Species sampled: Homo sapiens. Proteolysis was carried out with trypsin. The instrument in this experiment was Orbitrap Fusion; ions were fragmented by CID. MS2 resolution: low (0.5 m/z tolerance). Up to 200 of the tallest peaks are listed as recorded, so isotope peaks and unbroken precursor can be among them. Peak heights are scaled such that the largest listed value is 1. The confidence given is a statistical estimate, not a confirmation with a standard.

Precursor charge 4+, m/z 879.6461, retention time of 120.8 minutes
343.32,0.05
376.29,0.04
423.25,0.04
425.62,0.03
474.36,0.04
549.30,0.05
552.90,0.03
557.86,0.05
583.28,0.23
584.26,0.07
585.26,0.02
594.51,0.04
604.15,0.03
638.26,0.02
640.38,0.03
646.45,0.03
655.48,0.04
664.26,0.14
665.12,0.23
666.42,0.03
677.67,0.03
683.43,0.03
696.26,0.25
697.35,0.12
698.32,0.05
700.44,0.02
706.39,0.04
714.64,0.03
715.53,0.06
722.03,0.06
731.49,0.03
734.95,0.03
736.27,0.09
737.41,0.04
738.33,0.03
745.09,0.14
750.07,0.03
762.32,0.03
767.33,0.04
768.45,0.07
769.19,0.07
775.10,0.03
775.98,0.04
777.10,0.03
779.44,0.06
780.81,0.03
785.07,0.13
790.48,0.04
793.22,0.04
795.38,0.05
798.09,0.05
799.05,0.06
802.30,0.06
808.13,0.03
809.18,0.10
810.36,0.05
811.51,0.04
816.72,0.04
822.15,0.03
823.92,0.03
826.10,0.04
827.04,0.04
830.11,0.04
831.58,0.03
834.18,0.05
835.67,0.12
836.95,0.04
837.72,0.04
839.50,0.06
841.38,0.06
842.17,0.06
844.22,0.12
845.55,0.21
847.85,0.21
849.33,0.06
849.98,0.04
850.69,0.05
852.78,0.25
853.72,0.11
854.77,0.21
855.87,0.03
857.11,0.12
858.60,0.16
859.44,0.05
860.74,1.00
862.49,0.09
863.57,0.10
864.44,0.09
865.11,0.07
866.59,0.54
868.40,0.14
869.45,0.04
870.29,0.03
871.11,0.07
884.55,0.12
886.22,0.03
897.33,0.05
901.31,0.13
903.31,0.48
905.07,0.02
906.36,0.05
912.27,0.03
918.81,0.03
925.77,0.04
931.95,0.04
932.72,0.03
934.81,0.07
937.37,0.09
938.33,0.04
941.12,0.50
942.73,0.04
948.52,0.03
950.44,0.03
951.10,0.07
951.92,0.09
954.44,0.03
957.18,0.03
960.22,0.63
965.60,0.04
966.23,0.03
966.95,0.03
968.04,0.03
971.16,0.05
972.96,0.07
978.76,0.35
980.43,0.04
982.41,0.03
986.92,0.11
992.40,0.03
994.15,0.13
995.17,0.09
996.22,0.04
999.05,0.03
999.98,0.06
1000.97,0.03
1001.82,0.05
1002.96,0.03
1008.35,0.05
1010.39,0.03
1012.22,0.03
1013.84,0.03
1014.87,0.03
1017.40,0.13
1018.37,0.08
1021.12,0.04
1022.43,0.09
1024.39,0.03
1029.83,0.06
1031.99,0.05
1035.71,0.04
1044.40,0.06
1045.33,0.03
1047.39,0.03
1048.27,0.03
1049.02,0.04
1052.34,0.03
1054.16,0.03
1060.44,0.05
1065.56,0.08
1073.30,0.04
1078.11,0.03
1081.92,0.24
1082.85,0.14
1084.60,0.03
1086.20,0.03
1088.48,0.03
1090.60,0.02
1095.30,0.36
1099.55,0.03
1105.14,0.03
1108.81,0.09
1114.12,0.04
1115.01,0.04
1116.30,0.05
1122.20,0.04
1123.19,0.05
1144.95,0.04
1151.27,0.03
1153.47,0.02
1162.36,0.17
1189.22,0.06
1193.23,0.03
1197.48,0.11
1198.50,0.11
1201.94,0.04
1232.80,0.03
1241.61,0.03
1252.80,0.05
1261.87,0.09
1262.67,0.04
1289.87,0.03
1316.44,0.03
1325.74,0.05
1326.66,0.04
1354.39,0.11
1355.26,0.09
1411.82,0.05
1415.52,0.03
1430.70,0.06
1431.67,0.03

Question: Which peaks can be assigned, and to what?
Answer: 423.25 (y3 +TFR) | 583.28 (y4 +C(+57.02)) | 696.26 (y5 +L) | 809.18 (y6 +I) | 866.59 (y7 +G) | 937.37 (y8 +A) | 706.39 (b4) | 665.12 (b10²⁺) | 903.31 (b14²⁺) | 960.22 (b15²⁺ +I) | 1017.40 (b16²⁺ +D) | 1081.92 (b17²⁺ +E) | 1197.48 (b19²⁺ +C(+57.02)A) | 1261.87 (b20²⁺ +Q) | 1354.39 (b23²⁺ +GAG) | 862.49 (a6) | 584.26 (y4 iso1) | 697.35 (y5 iso1) | 810.36 (y6 iso1) | 938.33 (y8 iso1)

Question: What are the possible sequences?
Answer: (+229.16)-QGYQLAEDGHTC(+57.02)TDIDEC(+57.02)AQGAGILC(+57.02)TFR - 90%

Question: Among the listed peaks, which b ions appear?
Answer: b4, b10, b14, b15, b16, b17, b19, b20 and b23.

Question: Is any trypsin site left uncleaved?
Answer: Zero missed sites.

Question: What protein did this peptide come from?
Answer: Fibulin-2 (FBLN2, P98095), residues 969 to 997.